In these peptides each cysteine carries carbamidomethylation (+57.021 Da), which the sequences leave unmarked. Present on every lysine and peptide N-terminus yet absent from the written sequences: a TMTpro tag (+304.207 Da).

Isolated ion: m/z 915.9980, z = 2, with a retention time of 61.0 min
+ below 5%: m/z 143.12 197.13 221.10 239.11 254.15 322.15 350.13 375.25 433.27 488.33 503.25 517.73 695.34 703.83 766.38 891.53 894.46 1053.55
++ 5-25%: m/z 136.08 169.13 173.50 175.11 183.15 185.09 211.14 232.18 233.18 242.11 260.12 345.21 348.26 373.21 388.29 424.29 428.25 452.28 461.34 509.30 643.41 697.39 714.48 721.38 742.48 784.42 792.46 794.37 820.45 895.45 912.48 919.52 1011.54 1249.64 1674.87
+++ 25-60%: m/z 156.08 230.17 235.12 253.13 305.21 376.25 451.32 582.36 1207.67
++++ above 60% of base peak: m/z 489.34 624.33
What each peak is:
whole tag	305.21
a1	424.29
y1	451.32
b1	452.28
b2	509.30
y2	582.36
b3	624.33
y3	697.39
b4	721.38
y4	784.42
a5	792.46
b5	820.45
a6	891.53
y5-H2O	894.46
y5-NH3	895.45
y5	912.48
b6	919.52
y6	1011.54
y8	1207.67
b9	1249.64
Likeliest peptide: FGDPVVQSDMK (99%)
Modified residues: only the fixed ones
Formula: C69[13C]14H133N15[15N]4O24S
Precursor mass error: -1.5 ppm
Share of listed intensity explained: 42%
Bonds covered: 10 of 10
Protein match: Heat shock 70 kDa protein 1B (Hspa1b, P0DMW1)
Location: 78-88
Protein's organism: Rattus norvegicus
Precursor neutral mass: 1829.981 Da
Residues the ladder does not order: none

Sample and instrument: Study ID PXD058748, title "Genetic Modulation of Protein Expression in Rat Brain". Origin (species): Rattus norvegicus. Experimental condition: material: whole brain. The proteins underwent trypsin digestion. Fragmentation was carried out by HCD, with Orbitrap Fusion as the instrument.